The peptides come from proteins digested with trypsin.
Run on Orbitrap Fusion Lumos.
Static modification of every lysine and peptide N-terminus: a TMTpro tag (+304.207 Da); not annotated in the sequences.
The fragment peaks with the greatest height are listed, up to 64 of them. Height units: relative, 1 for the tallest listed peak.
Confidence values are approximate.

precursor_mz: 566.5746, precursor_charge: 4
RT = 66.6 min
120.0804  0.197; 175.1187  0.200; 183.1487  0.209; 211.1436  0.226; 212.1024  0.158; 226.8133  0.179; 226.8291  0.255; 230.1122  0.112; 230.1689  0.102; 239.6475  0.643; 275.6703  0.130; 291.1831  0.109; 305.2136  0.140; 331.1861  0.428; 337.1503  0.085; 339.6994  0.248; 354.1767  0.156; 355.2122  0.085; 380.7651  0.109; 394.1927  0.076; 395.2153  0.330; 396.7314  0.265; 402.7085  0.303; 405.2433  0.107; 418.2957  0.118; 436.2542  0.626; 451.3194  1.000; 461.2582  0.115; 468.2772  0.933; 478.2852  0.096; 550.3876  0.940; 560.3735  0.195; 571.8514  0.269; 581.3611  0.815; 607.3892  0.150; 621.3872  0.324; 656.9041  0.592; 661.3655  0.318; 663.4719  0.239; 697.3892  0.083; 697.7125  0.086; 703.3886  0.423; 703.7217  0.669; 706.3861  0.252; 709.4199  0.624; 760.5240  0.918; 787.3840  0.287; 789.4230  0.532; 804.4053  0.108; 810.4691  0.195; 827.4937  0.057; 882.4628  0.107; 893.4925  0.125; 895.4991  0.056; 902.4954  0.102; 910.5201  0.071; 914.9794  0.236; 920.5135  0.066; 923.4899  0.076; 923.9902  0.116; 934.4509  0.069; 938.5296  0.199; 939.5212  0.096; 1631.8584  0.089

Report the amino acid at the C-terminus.
R, that is, arginine.

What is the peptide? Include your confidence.
LAALRQQGVAFPNDFRR
Chance of being right: 0.99

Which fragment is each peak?
175.12: y1
478.29: y3
239.65: y3^2+
354.18: y5^2+
804.41: y6
402.71: y6^2+
923.49: y16^2+
418.30: b1
560.37: b3
571.85: b8^2+
621.39: b9^2+
656.90: b10^2+
893.49: b14^2+
461.26: y3-NH3
787.38: y6-NH3
394.19: y6-NH3^2+
934.45: y7-NH3
914.98: y16-NH3^2+
120.08: F immonium
305.21: whole tag
923.99: y16^2+ isotope
Further peaks fit a co-eluting peptide: YLQTQPLVK, charge 3, m/z 566.69; its peaks: y1 451.32, y2 550.39, b2 581.36, y3 663.47, b3 709.42, y4 760.52, b4 810.47, b5 938.53